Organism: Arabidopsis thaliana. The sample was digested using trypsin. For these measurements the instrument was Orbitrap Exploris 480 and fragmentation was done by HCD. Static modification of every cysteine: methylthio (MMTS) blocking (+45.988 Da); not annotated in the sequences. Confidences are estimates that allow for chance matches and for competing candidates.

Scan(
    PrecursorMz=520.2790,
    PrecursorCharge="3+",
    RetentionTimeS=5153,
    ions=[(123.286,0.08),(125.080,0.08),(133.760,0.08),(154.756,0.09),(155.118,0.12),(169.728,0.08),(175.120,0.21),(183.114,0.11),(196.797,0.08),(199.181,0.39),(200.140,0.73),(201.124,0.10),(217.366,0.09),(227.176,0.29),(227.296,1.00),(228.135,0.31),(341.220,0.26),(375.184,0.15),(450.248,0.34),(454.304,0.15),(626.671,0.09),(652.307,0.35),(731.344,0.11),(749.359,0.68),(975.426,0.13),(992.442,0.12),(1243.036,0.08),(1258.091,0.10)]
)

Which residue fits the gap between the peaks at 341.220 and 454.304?
The step is 113.084; leucine or isoleucine (L/I) has residue mass 113.084 and matches it.

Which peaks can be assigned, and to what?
[(175.120, "y(1) +R"), (450.248, "y(3) +FQ"), (652.307, "y(5) +SD"), (749.359, "y(6) +P"), (375.184, "y(6)(2+)"), (992.442, "y(8) +DQ"), (228.135, "b(2) +NI"), (341.220, "b(3) +L"), (454.304, "b(4) +L"), (731.344, "y(6)-H2O"), (975.426, "y(8)-NH3"), (200.140, "a(2)"), (199.181, "internal-IL-CO"), (227.176, "internal-IL")]

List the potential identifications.
NILLIDQPSDFQR
Probability: 0.99

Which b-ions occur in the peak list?
b2, b3 and b4.

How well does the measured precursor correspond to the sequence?
Error in ppm: 0.0 (calculated m/z 520.2790).

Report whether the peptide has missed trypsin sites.
No missed sites.

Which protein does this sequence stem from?
(thale cress) hypothetical protein (AT9943_LOCUS8482, A0A7G2EDQ6), residues 159 to 171; it is shared, with other genes numbering 3.